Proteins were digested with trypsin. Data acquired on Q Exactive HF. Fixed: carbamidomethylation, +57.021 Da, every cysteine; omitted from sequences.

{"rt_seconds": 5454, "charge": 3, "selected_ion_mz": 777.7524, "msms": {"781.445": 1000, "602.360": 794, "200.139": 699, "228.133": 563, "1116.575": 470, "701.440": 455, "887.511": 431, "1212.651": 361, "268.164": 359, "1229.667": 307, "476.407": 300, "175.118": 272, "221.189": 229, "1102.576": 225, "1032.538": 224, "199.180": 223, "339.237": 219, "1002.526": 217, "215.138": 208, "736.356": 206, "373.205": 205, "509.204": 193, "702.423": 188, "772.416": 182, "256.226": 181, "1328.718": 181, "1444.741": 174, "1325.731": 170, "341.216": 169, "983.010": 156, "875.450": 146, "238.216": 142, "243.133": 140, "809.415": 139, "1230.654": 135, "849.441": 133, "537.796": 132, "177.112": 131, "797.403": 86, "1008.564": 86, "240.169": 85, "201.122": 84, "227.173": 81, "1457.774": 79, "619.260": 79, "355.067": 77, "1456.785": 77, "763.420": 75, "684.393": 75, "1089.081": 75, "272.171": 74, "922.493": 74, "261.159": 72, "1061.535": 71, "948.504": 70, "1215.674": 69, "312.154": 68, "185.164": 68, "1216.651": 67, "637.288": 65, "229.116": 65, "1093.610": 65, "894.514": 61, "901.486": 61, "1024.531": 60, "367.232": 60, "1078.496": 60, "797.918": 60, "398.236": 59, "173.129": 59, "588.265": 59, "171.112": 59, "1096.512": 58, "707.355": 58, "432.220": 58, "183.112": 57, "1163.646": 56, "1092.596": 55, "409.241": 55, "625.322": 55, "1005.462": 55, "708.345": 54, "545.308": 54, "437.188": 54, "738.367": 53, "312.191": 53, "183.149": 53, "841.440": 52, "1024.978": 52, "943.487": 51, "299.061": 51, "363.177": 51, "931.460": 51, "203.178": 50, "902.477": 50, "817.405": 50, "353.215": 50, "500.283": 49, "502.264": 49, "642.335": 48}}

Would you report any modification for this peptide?
No reportable modification.

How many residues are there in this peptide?
The peptide is 20 residues long.

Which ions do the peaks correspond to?
- y1, 175.118
- a3, 240.169
- b3, 268.164
- a4, 339.237
- b4, 367.232
- b9^2, 502.264
- y5, 602.360
- b6, 625.322
- y6-NH3, 684.393
- y6, 701.440
- b8, 875.450
- y7, 887.511
- y16^2, 983.010
- y8, 1002.526
- y17^2, 1032.538
- y18^2, 1089.081
- b10, 1102.576
- y9, 1116.575
- y10-NH3, 1212.651
- b11, 1215.674
- y10, 1229.667
- y11, 1328.718
- b13, 1444.741
- y12, 1456.785

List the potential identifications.
#1 GPLVEEIHQVINDWVSQVIR, secure
Probable co-eluting peptide: NILGFNIPPLTPEK/2 at m/z 776.94, with b2 228.133, b3 341.216, y3 373.205, b4 398.236, b5 545.308, y7 781.445, y9 1008.564